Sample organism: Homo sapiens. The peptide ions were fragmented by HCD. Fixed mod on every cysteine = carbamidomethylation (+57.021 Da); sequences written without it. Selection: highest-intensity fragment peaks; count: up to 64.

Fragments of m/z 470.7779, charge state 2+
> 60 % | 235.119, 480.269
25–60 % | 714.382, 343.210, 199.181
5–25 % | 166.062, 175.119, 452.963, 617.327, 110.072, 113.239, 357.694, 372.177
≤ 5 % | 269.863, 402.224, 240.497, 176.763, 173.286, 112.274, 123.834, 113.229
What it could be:
#1 ILPHHPAR: 99%
Modifications: none
Explained intensity: 84%
Backbone bonds with an ion: 5 of 7
Species: Homo sapiens
Precursor neutral mass: 939.541 Da
What each peak is: 235.12 [internal PH], 480.27 [y4], 714.38 [y6], 343.21 [y3], 199.18 [a2], 175.12 [y1], 617.33 [y5], 110.07 [Imm-H], 357.69 [y6^2+], 372.18 [internal PHH]